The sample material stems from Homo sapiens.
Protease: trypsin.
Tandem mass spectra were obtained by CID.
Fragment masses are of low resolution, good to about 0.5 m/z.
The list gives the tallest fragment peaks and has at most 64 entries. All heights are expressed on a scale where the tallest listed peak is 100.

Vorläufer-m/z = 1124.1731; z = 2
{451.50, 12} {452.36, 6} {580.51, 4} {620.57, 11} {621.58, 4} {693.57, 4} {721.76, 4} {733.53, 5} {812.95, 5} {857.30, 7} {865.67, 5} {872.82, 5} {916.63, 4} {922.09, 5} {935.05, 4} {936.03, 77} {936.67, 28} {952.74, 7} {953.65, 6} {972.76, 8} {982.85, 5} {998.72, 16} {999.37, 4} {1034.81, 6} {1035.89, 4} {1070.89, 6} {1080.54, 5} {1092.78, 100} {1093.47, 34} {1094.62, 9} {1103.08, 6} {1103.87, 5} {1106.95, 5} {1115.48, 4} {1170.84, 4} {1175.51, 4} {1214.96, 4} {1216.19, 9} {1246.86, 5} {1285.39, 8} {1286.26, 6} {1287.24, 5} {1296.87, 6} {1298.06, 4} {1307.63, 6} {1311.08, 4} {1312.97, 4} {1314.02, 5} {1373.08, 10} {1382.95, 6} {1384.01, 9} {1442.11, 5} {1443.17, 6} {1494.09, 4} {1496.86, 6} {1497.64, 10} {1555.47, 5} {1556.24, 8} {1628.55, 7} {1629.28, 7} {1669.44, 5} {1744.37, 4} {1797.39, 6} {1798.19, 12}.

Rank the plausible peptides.
(+304.21)-FAEEK(+304.21)VELLEK(+304.21) (95%)

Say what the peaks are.
y1 (451.50), y2 (580.51), y3 (693.57), y5 (936.03), y6 (1034.81), y6 13C (1035.89), precursor-H2O²⁺ (1115.48), b6 (1312.97), b7 (1442.11)

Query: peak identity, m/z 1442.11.
Assignment for m/z 1442.11: b7, i.e. the first 7 residues (FAEEKVE), charge 1+.

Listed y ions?
y1, y2, y3, y5 and y6.

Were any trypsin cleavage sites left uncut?
The peptide has 1, after K5.